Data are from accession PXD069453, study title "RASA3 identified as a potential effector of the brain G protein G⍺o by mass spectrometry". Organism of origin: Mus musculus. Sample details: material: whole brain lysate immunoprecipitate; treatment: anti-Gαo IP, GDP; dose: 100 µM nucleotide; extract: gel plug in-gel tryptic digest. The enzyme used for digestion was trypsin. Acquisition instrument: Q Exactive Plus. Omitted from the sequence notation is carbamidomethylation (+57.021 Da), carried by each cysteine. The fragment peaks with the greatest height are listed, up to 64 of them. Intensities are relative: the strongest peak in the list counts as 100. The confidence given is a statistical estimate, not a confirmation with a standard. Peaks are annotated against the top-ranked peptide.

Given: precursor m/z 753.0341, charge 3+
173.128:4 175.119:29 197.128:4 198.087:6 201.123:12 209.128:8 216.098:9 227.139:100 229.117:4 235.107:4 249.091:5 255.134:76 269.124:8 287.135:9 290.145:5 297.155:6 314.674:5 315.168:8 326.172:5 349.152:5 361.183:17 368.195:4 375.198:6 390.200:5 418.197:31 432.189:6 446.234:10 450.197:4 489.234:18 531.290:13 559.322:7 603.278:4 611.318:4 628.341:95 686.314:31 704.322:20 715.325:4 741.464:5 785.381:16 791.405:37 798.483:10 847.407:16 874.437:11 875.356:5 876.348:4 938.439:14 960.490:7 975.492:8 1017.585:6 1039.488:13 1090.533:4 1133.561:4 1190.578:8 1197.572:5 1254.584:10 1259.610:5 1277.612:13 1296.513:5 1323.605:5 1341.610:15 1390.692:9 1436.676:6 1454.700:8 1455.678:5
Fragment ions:
- 173.128: internal-TV-CO
- 175.119: y1
- 198.087: internal-NT-H2O
- 201.123: internal-TV
- 216.098: internal-NT
- 227.139: a2
- 235.107: internal-YA
- 249.091: internal-TM[Oxidation]
- 255.134: b2
- 269.124: internal-ANT-H2O
- 287.135: internal-ANT
- 290.145: y2
- 297.155: internal-NTV-H2O
- 314.674: y6²⁺
- 315.168: internal-NTV
- 349.152: internal-YAN
- 361.183: y3
- 390.200: a3
- 418.197: b3
- 450.197: internal-YANT
- 489.234: b4
- 531.290: y5
- 603.278: b5
- 611.318: y6-NH3
- 628.341: y6
- 686.314: b6-H2O
- 704.322: b6
- 785.381: b7-H2O
- 791.405: y7
- 874.437: y8-CH4SO
- 938.439: y8
- 975.492: y9-CH4SO
- 1039.488: y9
- 1133.561: y11-CH4SO
- 1190.578: y12-CH4SO
- 1254.584: y12
- 1277.612: y13-CH4SO
- 1323.605: y13-H2O
- 1341.610: y13
- 1390.692: y14-CH4SO
- 1436.676: y14-H2O
- 1454.700: y14
Proposed peptide: [Delta:H(2)C(2)]-DLYANTVLSGGTTM[Oxidation]YPGIADR (uncertain, 45%); or [Delta:H(2)C(2)]-DLYANTVLSGGTTM[Oxidation]YPGLADR (uncertain, 45%)
Measured neutral mass: 2256.080 Da